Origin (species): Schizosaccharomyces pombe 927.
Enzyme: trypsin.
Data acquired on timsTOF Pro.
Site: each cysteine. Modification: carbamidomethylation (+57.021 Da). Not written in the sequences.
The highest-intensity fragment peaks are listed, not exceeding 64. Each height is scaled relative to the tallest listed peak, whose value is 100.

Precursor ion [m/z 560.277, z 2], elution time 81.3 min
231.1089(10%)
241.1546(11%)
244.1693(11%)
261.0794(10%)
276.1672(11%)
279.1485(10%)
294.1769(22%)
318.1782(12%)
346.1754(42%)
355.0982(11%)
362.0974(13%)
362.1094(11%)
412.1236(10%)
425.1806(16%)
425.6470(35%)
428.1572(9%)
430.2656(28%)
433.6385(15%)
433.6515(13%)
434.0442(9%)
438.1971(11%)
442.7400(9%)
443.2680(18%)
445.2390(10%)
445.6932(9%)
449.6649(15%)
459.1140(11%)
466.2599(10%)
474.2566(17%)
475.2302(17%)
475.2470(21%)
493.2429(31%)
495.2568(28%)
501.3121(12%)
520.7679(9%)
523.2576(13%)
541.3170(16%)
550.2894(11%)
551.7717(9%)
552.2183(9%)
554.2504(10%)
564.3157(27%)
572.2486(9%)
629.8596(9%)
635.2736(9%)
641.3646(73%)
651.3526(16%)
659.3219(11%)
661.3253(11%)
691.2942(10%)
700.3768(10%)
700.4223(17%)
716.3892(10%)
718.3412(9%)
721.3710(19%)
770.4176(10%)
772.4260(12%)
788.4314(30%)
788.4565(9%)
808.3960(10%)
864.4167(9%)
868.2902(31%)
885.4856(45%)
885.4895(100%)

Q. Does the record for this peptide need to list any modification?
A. Yes, the following: oxidation on M1.

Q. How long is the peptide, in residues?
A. It contains 9 residues.

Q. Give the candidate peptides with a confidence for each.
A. M(ox)SPFTFVFK
Confidence: 0.99

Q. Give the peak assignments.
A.
* 294.1769 = y2
* 551.7717 = prec-NH3^2
* 641.3646 = y5
* 770.4176 = y6-H2O
* 788.4314 = y6
* 885.4856 = y7

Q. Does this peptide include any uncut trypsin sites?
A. The peptide contains none.